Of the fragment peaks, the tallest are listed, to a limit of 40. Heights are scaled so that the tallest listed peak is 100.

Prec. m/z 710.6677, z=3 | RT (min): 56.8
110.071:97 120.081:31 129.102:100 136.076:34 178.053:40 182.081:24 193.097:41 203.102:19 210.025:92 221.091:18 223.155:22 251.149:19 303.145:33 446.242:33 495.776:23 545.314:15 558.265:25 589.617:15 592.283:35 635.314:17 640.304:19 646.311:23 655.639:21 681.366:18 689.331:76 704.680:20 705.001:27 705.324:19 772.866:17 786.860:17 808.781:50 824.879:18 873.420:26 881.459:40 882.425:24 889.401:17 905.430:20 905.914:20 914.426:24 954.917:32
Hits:
1. RHPEARSSFDEM[+15.9949]LPGTHF, probability 60%
Observed mass: 2128.981 Da
Explained peaks: {"110.071": "imm. H", "120.081": "imm. F", "303.145": "y2", "558.265": "y5", "592.283": "b10²⁺", "689.331": "prec-CH4SO³⁺", "786.860": "b13²⁺", "905.914": "b16-NH3²⁺", "914.426": "b16²⁺"}

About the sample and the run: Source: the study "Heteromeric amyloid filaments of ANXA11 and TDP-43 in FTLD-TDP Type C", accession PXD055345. This one is from Homo sapiens. Recorded for this sample: material: prefrontal cortex, sarkosyl-insoluble filament extract; clinical group: FTLD-TDP type C; extract: sarkosyl-insoluble, chymotrypsin digest; fraction: 3. Digest: chymotrypsin. Fragmentation by HCD; spectra measured on Q Exactive Plus.